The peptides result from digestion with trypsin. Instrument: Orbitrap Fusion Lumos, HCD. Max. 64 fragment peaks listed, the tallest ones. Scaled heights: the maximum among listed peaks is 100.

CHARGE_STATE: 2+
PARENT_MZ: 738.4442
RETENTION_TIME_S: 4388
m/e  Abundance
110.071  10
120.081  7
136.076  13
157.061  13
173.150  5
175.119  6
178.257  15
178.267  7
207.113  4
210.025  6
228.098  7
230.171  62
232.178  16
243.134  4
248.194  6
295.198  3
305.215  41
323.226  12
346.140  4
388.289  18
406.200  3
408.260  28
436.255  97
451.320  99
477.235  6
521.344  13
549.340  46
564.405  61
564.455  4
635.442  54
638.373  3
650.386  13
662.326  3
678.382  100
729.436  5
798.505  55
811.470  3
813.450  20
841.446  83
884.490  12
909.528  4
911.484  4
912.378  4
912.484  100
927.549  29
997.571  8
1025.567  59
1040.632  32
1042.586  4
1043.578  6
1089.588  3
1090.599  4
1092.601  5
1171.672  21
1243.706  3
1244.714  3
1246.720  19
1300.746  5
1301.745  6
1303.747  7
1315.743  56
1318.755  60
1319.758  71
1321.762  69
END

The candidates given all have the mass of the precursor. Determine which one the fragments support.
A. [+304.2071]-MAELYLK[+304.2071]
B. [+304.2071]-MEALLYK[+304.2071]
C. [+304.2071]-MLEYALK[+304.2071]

C fits best. Counting the matched b and y ions gives 6 for A, 4 for B and 12 for C.

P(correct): 99%
Marked peaks:
* 451.320 = y1
* 564.405 = y2
* 635.442 = y3
* 798.505 = y4
* 927.549 = y5
* 1040.632 = y6
* 436.255 = b1
* 549.340 = b2
* 678.382 = b3
* 841.446 = b4
* 912.484 = b5
* 1025.567 = b6
* 408.260 = a1
* 521.344 = a2
* 650.386 = a3
* 813.450 = a4
* 884.490 = a5
* 997.571 = a6
* 729.436 = precursor-H2O++
* 243.134 = int LE
* 406.200 = int LEY
* 477.235 = int LEYA
* 136.076 = Imm-Y
* 305.215 = tag ion